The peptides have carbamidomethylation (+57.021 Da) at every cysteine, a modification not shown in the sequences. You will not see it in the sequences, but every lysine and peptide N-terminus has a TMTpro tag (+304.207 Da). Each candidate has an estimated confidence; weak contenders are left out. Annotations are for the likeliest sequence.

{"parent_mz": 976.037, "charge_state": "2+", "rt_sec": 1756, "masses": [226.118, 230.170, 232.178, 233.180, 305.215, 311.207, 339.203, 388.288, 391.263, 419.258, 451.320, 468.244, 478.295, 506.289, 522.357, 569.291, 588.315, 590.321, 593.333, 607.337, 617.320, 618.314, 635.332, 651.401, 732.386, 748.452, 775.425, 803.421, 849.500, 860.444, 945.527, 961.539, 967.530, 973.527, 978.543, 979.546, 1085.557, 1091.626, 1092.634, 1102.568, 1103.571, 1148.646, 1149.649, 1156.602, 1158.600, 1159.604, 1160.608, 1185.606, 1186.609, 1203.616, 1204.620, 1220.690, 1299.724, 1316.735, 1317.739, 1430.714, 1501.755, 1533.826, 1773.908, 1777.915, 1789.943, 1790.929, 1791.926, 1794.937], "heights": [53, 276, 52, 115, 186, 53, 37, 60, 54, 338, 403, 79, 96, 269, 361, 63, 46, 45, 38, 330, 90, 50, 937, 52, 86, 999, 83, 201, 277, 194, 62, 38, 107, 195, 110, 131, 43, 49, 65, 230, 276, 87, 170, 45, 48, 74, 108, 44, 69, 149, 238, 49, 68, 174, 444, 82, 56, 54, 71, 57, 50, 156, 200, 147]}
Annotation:
  451.320 y1
  522.357 y2
  651.401 y3
  748.452 y4
  849.500 y5
  978.543 y6
  1091.626 y7
  1148.646 y8
  1316.735 y10
  419.258 b1
  506.289 b2
  635.332 b3
  732.386 b4
  803.421 b5
  860.444 b6
  973.527 b7
  1102.568 b8
  1203.616 b9
  617.320 b3-H2O
  1185.606 b9-H2O
  391.263 a1
  478.295 a2
  607.337 a3
  775.425 a5
  945.527 a7
  967.530 parent-NH3++
  226.118 PAG internal
  339.203 PAGL internal
  468.244 PAGLE internal
  569.291 PAGLET internal
  305.215 whole tag
  979.546 y6 M+1
  1092.634 y7 M+1
  1103.571 b8 M+1
Potential peptides:
1. NSEPAGLETPEAK: secure
Mods: only the fixed ones | Molecular formula: C72[13C]14H141N17[15N]4O29 | Bonds covered: 12 of 12 | Source protein: Bifunctional glutamate/proline--tRNA ligase (EPRS1, P07814) | Protein positions: 890-902 | Organism: Homo sapiens | Neutral mass: 1950.059 Da | Residues whose order the peaks leave open: none

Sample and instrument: In terms of species, the sample is from Homo sapiens. Digestion protease: trypsin. Fragmentation technique: HCD.